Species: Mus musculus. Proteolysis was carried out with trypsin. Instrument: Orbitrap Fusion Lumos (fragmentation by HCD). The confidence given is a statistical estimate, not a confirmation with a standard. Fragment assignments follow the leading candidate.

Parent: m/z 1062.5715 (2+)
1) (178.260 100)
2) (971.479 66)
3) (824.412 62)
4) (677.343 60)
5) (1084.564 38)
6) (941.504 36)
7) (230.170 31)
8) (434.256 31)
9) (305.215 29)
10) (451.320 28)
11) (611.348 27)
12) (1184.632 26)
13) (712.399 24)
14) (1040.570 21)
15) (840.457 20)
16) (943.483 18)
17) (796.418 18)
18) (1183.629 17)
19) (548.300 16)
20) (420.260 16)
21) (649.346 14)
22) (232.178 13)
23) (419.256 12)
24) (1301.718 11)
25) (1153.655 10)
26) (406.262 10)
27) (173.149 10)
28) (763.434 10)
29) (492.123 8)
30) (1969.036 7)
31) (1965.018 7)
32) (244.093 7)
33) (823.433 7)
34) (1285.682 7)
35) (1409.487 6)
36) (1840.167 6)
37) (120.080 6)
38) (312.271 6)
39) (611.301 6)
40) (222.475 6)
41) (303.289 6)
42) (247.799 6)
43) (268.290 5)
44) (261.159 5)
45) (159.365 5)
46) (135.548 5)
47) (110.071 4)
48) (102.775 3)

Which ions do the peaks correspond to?
120.080 F immonium
244.093 int NE
261.159 int FI
305.215 tag ion
406.262 a1
434.256 b1
451.320 y1
548.300 b2
611.348 y2
649.346 a3
677.343 b3
712.399 y3
796.418 a4
823.433 y4-NH3
824.412 b4
840.457 y4
941.504 y5
943.483 a5
971.479 b5
1040.570 y6
1084.564 b6
1153.655 y7
1183.629 b7

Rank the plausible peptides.
[+304.2071]-ENEFFIVTQTC[+57.0215]K[+304.2071]
Probability correct: 0.99
Next best: none close

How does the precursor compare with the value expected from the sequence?
From the calculated m/z, 1062.5682, an error of +3.1 ppm follows.

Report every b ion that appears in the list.
b1, b2, b3, b4, b5, b6 and b7.